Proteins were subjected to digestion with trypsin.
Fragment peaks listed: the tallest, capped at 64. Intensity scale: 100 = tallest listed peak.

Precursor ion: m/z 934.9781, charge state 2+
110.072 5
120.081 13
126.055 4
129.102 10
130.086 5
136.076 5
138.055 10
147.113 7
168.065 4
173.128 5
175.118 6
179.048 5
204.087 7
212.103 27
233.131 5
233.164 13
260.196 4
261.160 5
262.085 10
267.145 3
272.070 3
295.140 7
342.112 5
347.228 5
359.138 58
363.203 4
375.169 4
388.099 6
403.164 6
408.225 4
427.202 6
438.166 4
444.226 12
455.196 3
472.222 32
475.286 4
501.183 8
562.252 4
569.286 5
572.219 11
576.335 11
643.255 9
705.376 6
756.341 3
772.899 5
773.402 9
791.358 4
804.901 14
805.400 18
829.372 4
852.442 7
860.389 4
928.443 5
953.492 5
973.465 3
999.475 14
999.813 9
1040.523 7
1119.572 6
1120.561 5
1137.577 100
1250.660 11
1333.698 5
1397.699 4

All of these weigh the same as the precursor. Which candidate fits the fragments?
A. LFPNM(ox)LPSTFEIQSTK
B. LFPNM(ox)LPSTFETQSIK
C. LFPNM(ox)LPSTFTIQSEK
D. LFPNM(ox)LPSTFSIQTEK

B

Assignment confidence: 0.99
Fragment assignments:
| m/z | ion |
|---|---|
| 1137.577 | y10+ |
| 359.138 | internal PNM(ox) |
| 472.222 | internal PNM(ox)L |
| 805.400 | y14++ M+1 |
| 804.901 | y14++ |
| 120.081 | immonium F |
| 233.164 | a2+ |
| 1250.660 | y11+ |
| 576.335 | y5+ |
| 129.102 | y1-H2O+ |
| 773.402 | y14-CH4SO++ M+1 |
| 147.113 | y1+ |
| 1040.523 | y9+ |
| 852.442 | y7+ |
| 1119.572 | y10-H2O+ |
| 705.376 | y6+ |
| 569.286 | y10++ |
| 772.899 | y14-CH4SO++ |
| 953.492 | y8+ |
| 261.160 | b2+ |
| 347.228 | y3+ |
| 1333.698 | y12-CH4SO+ |
| 130.086 | y1-NH3+ |
| 562.252 | internal PSTFE |
| 475.286 | y4+ |
| 1397.699 | y12+ |
| 375.169 | internal NM(ox)L |
| 260.196 | y2+ |